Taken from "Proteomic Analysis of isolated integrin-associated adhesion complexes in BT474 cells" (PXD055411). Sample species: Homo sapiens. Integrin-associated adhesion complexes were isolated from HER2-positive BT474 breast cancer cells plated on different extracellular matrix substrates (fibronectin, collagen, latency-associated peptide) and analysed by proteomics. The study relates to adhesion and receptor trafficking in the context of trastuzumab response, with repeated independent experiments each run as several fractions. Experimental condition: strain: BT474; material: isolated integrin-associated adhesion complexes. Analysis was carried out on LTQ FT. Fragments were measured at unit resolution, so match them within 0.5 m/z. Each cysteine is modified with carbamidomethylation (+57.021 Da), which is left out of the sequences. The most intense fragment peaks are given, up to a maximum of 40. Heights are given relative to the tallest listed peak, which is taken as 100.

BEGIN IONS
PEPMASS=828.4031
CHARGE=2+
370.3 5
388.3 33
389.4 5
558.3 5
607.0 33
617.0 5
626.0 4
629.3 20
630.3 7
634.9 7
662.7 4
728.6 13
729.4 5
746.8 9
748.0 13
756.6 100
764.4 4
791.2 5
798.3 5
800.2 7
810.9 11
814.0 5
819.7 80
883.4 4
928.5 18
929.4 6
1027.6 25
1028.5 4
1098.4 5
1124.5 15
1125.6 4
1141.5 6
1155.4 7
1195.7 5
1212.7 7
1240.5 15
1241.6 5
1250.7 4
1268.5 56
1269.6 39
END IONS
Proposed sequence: GSP(ox)GEAGRP(ox)GEAGLP(ox)GAK, 0.99
Modified residues: oxidation on P3, oxidation on P9 and oxidation on P15
Molecular formula: C67H110N22O27
Monoisotopic mass: 1654.7911 Da
Error: +0.3 ppm
Matched intensity: 87%
Bonds covered: 9 of 17
Protein match: Collagen alpha-1(I) chain (COL1A1, P02452)
Location: 521-538
Taxon: Homo sapiens
Order not shown by the fragments: P3-E5, G7-R8, P9-E11, P15-K18
Marked peaks:
mz,ion
756.6,y16^2+
819.7,precursor-H2O^2+
1268.5,b14
1269.6,b14 isotope
388.3,y4
607.0,y13^2+
1027.6,b11
629.3,y7
928.5,y10
1240.5,a14
1124.5,y12-NH3
728.6,b8
630.3,y7 isotope
1212.7,y13
800.2,y17^2+
1155.4,b13
1141.5,y12
929.4,y10 isotope
558.3,y6
729.4,b8 isotope
1098.4,b12
370.3,y4-H2O
389.4,y4 isotope
1195.7,y13-NH3
798.3,y9-NH3
1125.6,y12-NH3 isotope
1028.5,b11 isotope
1250.7,b14-H2O